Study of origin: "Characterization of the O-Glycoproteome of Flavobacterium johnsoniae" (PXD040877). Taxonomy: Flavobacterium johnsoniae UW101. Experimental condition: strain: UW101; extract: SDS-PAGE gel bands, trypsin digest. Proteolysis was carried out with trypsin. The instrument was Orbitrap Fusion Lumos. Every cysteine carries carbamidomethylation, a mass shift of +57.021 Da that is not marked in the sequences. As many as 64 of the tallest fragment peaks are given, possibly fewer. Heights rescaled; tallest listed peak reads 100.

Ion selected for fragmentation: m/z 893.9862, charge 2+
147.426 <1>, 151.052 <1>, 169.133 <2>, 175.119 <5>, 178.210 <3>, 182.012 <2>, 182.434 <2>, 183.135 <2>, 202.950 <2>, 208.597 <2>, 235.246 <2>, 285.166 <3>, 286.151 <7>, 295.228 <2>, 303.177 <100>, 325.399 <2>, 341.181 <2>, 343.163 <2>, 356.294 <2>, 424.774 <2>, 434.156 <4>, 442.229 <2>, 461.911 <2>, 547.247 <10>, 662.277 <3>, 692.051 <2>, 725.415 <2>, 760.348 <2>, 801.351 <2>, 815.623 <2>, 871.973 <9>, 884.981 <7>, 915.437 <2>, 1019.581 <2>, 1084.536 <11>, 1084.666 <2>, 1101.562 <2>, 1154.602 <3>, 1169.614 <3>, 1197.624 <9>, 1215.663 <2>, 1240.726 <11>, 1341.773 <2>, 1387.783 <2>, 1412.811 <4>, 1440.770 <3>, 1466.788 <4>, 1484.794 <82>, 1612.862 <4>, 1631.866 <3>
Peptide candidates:
1. ITTGTVLGIIRN[Deamidated]EDQR	high
Modified residues: deamidation on N12
Monoisotopic mass: 1785.9585 Da
Share of listed intensity explained: 76%
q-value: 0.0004
Taxon: Flavobacterium johnsoniae
Measured neutral mass: 1785.958 Da
Marked peaks: 303.18 (y2), 1484.79 (b14), 1240.73 (b12), 1084.54 (y9-NH3), 547.25 (y4), 1197.62 (y10-NH3), 286.15 (y2-NH3), 884.98 (precursor-H2O^2), 175.12 (y1), 1612.86 (b15), 1466.79 (b14-H2O), 285.17 (y2-H2O), 662.28 (y5), 801.35 (y6-NH3), 725.42 (b8-H2O), 1101.56 (y9)